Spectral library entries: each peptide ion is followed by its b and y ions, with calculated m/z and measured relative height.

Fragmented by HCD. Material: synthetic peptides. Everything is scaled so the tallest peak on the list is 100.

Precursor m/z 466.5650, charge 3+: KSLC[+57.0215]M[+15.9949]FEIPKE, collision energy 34
148.060 | 15 y1; 187.108 | 4 y3++; 216.134 | 1 b2; 243.650 | 1 y4++; 245.128 | 3 b4++; 276.155 | 24 y2
318.646 | 4 b5++; 329.218 | 7 b3; 373.208 | 100 y3; 392.180 | 1 b6++; 455.223 | 1 y7++; 486.292 | 25 y4
489.249 | 22 b4; 615.335 | 7 y5; 636.284 | 17 b5; 762.403 | 4 y6; 783.353 | 8 b6; 912.395 | 7 b7

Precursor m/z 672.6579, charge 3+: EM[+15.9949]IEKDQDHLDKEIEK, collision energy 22
147.113 | 26 y1; 276.155 | 11 y2; 277.085 | 27 b2; 389.239 | 12 y3; 390.169 | 10 b3; 506.277 | 100 y8++
519.212 | 5 b4; 571.743 | 27 b9++; 627.820 | 65 y10++; 685.333 | 16 y11++; 685.798 | 42 b11++; 749.381 | 33 y12++
761.404 | 18 y6; 762.334 | 26 b6; 813.902 | 36 y13++; 870.444 | 64 y14++; 874.488 | 19 y7; 935.430 | 36 b15++
1005.419 | 22 b8

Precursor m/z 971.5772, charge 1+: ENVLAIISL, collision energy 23
244.093 | 1 b2; 332.218 | 1 y3; 343.161 | 9 b3; 445.302 | 2 y4; 456.245 | 10 b4; 516.339 | 3 y5
527.282 | 44 b5; 629.423 | 2 y6; 640.366 | 100 b6

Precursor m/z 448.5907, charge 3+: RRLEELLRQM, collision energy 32
150.058 | 32 y1; 157.108 | 12 b2++; 278.117 | 9 y2; 278.172 | 33 b4++; 342.693 | 60 b5++; 399.235 | 100 b6++
434.218 | 35 y3; 455.777 | 57 b7++; 533.828 | 35 b8++; 547.302 | 85 y4; 660.386 | 53 y5; 789.429 | 32 y6
918.471 | 13 y7

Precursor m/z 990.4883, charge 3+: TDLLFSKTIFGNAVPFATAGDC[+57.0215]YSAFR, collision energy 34
175.119 | 18 y1; 217.082 | 21 b2; 322.187 | 6 y2; 330.166 | 56 b3; 393.224 | 6 y3; 402.179 | 2 y6++
443.250 | 15 b4; 480.257 | 8 y4; 590.318 | 8 b5; 643.320 | 6 y5; 677.350 | 4 b6; 704.877 | 17 b13++
731.825 | 13 y13++; 803.350 | 35 y6; 906.493 | 9 b8; 975.399 | 39 y8; 1019.577 | 7 b9; 1046.436 | 22 y9
1147.484 | 28 y10; 1166.646 | 4 b10; 1218.521 | 24 y11; 1223.667 | 4 b11; 1365.589 | 11 y12; 1408.747 | 4 b13
1462.642 | 100 y13; 1561.710 | 3 y14

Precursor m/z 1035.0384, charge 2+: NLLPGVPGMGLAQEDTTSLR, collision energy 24
175.119 | 1 y1; 228.134 | 21 b2; 288.203 | 1 y2; 341.218 | 38 b3; 375.235 | 1 y3; 438.271 | 1 b4
476.283 | 1 y4; 495.293 | 2 b5; 577.330 | 10 y5; 594.361 | 27 b6; 691.414 | 1 b7; 692.357 | 2 y6
738.362 | 35 y14++; 787.896 | 2 y15++; 821.400 | 2 y7; 864.933 | 100 y17++; 879.476 | 1 b9; 921.475 | 14 y18++
949.458 | 2 y8; 1020.496 | 4 y9; 1049.581 | 1 b11; 1120.618 | 1 b12; 1133.580 | 1 y10; 1190.601 | 5 y11
1321.642 | 1 y12; 1378.663 | 1 y13; 1475.716 | 68 y14; 1574.784 | 1 y15; 1631.806 | 2 y16; 1728.859 | 30 y17
1841.943 | 1 y18

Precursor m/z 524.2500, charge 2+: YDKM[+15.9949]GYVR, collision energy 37
175.119 | 36 y1; 274.187 | 9 y2; 279.098 | 13 b2; 385.205 | 40 y6++; 407.193 | 5 b3; 437.251 | 8 y3
442.718 | 27 y7++; 494.272 | 100 y4; 554.228 | 1 b4; 641.308 | 53 y5; 769.403 | 14 y6; 884.429 | 12 y7

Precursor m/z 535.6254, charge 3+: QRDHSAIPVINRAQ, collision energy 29
147.076 | 2 y1; 218.114 | 1 y2; 269.130 | 4 b4++; 285.167 | 1 b2; 312.646 | 24 b5++; 348.165 | 79 b6++
350.709 | 1 y6++; 374.215 | 1 y3; 399.235 | 80 y7++; 400.194 | 1 b3; 404.707 | 35 b7++; 453.233 | 4 b8++
455.777 | 2 y8++; 488.258 | 9 y4; 502.767 | 3 b9++; 537.253 | 3 b4; 601.342 | 34 y5; 603.341 | 1 y11++
624.285 | 1 b5; 694.381 | 1 b12++; 695.322 | 26 b6; 700.410 | 14 y6; 729.900 | 1 b13++; 797.463 | 100 y7
808.406 | 39 b7; 910.547 | 2 y8; 981.584 | 1 y9; 1004.527 | 1 b9

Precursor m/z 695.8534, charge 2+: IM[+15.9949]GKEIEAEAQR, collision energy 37
175.119 | 24 y1; 261.127 | 10 b2; 303.178 | 6 y2; 318.148 | 6 b3; 374.215 | 28 y3; 446.243 | 1 b4
503.257 | 14 y4; 537.283 | 9 y9++; 565.794 | 9 y10++; 574.294 | 52 y5; 575.286 | 16 b5; 639.311 | 19 y11++
688.370 | 1 b6; 703.337 | 63 y6; 816.421 | 83 y7; 817.412 | 22 b7; 945.464 | 100 y8; 1073.559 | 12 y9
1130.580 | 75 y10

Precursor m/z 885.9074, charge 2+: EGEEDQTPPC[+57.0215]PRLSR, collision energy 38
175.119 | 34 y1; 187.071 | 19 b2; 316.114 | 13 b3; 375.235 | 15 y3; 491.766 | 100 y8++; 542.290 | 18 y9++
560.183 | 12 b5; 606.319 | 81 y10++; 628.389 | 15 y5; 663.833 | 14 y11++; 728.354 | 20 y12++; 821.386 | 25 y14++
885.472 | 47 y7; 982.525 | 35 y8; 1211.631 | 9 y10

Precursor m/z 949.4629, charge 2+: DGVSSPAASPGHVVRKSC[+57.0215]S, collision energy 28
272.124 | 14 b3; 359.156 | 6 b4; 446.188 | 6 b5; 481.208 | 6 y4; 563.793 | 7 y10++; 607.309 | 3 y11++
614.278 | 5 b7; 637.309 | 10 y5; 642.828 | 4 y12++; 678.346 | 3 y13++; 685.315 | 10 b8; 726.872 | 100 y14++
736.377 | 11 y6; 770.388 | 35 y15++; 772.347 | 9 b9; 773.410 | 14 b16++; 813.904 | 49 y16++; 816.926 | 11 b17++
835.445 | 9 y7; 863.439 | 9 y17++; 891.949 | 86 y18++; 896.942 | 15 b18++; 972.504 | 5 y8; 1029.526 | 5 y9
1063.480 | 5 b12; 1126.579 | 57 y10; 1162.549 | 5 b13; 1213.611 | 27 y11; 1261.617 | 4 b14; 1284.648 | 10 y12
1355.685 | 4 y13; 1452.738 | 16 y14

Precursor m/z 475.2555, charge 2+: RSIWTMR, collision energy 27
175.119 | 100 y1; 244.140 | 2 b2; 306.159 | 6 y2; 357.224 | 10 b3; 407.207 | 3 y3; 543.304 | 24 b4
593.286 | 20 y4; 644.352 | 48 b5; 706.370 | 21 y5; 775.392 | 67 b6; 793.403 | 74 y6

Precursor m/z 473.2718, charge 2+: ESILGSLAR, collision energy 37
175.119 | 16 y1; 217.082 | 12 b2; 246.156 | 4 y2; 308.692 | 1 y6++; 330.166 | 3 b3; 359.240 | 4 y3
443.250 | 1 b4; 446.272 | 12 y4; 503.294 | 100 y5; 616.378 | 57 y6; 729.462 | 8 y7; 816.494 | 3 y8